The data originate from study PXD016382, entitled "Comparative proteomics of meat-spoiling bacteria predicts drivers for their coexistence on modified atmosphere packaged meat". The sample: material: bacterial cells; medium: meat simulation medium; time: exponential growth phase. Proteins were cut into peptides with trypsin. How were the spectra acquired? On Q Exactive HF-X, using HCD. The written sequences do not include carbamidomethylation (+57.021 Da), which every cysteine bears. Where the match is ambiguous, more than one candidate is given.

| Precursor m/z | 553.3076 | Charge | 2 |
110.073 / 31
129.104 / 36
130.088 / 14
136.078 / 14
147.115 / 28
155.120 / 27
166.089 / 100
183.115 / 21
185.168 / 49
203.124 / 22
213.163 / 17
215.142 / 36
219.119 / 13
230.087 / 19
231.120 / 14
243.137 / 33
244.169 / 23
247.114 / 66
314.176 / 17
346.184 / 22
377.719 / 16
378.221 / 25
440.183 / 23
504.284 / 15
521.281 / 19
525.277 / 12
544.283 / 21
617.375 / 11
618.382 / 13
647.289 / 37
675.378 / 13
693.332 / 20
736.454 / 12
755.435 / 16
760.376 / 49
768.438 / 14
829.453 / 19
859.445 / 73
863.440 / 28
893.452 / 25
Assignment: LVAM(+15.99)LENTAK
Confidence: fairly high, 90%
Monoisotopic mass: 1104.5849 Da | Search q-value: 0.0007 | Protein match: Thioesterase (CKN69_10420, A0A2R8A0F6) | Neutral mass: 1104.601 Da | Order taken from the database: L1-V2, A3-M4, L5-A9
Peak assignments:
185.17	a2
147.12	y1
893.45	y8
213.16	b2
130.09	y1-NH3
675.38	y6